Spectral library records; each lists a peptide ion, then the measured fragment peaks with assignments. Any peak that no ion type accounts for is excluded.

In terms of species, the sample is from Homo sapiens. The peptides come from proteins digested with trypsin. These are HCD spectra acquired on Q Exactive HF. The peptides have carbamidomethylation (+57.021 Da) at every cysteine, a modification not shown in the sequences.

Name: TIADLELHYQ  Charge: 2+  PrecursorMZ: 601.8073
101.071 12 imm Q
110.072 21 imm H
130.050 1 y1-NH3
136.076 12 imm Y
147.077 4 y1
187.144 100 a2
201.123 2 internal DL-CO
215.139 19 b2
223.155 2 internal LH-CO
229.118 1 internal DL
243.134 2 internal LE
251.151 4 internal LH
273.135 2 internal HY-CO
301.129 7 internal HY
310.140 6 y2
358.161 1 internal DLE
380.191 1 internal ELH
414.213 1 internal LHY
429.196 2 internal ADLE
447.199 14 y3
471.245 1 internal DLEL
560.282 4 y4
689.330 1 y5
802.407 4 y6
988.472 6 y8
Reliability: very strong

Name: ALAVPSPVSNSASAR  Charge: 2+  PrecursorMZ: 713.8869
157.097 5 internal PS-CO
157.134 12 a2
159.076 4 internal SA
175.120 5 y1
185.092 6 internal PS
185.129 58 b2
256.166 86 b3
327.239 12 a4
355.235 4 b4
444.730 30 y9++
536.774 4 y11++
692.332 14 y7
888.453 22 y9
975.488 7 y10
1054.529 3 y11-H2O
1072.540 100 y11
Reliability: very strong

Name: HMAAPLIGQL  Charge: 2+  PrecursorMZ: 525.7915
101.072 20 imm Q
110.072 44 imm H
132.102 50 y1
143.119 3 internal IG-CO
171.113 11 internal IG
183.149 3 internal PL-CO
186.088 51 internal GQ
211.145 7 internal PL
242.150 28 y2-H2O
243.134 50 y2-NH3
254.621 13 b5++
260.160 3 y2
269.106 38 b2
300.156 21 y3-NH3
317.182 4 y3
322.133 24 b3-H2O
340.144 19 b3
411.181 75 b4
508.236 6 b5
593.322 20 a6
621.318 100 b6
734.402 12 b7
Reliability: very strong